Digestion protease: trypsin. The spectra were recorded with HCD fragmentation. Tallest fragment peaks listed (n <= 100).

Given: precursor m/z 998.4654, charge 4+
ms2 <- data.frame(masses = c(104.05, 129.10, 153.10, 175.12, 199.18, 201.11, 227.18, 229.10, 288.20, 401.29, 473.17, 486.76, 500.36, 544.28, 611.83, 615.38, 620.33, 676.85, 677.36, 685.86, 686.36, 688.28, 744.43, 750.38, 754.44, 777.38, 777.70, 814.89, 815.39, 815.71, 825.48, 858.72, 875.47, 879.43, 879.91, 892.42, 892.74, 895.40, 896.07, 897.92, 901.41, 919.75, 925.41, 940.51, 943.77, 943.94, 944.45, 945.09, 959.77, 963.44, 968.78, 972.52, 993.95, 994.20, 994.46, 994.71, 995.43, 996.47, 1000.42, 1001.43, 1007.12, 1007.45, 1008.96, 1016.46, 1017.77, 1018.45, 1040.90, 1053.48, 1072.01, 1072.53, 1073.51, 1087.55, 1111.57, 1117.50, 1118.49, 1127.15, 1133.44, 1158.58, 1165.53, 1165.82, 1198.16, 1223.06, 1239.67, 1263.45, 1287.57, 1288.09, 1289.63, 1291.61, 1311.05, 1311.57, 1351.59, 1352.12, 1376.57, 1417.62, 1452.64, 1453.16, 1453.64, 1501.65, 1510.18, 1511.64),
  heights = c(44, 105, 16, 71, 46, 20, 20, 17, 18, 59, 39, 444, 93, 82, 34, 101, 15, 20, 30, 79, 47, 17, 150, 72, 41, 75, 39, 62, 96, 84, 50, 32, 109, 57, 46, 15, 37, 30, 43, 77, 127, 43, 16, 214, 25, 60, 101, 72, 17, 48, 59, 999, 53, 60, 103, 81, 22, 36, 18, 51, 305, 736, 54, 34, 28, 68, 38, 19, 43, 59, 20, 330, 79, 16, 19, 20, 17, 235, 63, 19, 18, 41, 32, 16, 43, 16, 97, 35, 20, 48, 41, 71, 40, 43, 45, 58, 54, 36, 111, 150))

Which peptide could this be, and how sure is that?
  LIIREEADGNKMEEEEGAKGEDEEMADPMEDVIIR: 99%

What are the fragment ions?
y8 = 972.52, b27+++ 13C = 1007.45, y8++ = 486.76, y9 = 1087.55, b27+++ = 1007.12, y10 = 1158.58, b8 = 940.51, y6 = 744.43, b24+++ = 901.41, b27++ = 1510.18, y7 = 875.47, precursor-NH3++++ 13C = 994.46, y5 = 615.38, y11 = 1289.63, b22+++ = 815.39, y4 = 500.36, y9++ = 544.28, precursor-NH3++++ 13C2 = 994.71, b12++ = 685.86, b10 = 1111.57, b25+++ = 945.09, b13++ = 750.38, y1 = 175.12, b14++ = 814.89, precursor-NH3++++ = 994.20, b16++ = 943.94, b26+++ = 968.78, y3 = 401.29, b15++ = 879.43, precursor-H2O++++ = 993.95, b7 = 825.48, b17-H2O++ = 963.44, a2 = 199.18, b26++ = 1452.64, immonium M = 104.05, b19++ = 1072.01, b6 = 754.44, b24++ = 1351.59, y24++ = 1376.57, internal DPME = 473.17, b27-NH3++ = 1501.65, b11-NH3++ = 611.83, b11 = 1239.67, b12-NH3++ = 677.36, y27+++ = 1017.77, internal PM-CO = 201.11, b12-H2O++ = 676.85, b2 = 227.18, y23++ = 1311.05, y31+++ = 1165.82, y2 = 288.20, internal PM = 229.10, y20++ = 1117.50, b11++ = 620.33

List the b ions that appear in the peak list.
b2, b6, b7, b8, b10, b11, b12, b13, b14, b15, b16, b19, b22, b24, b25, b26 and b27.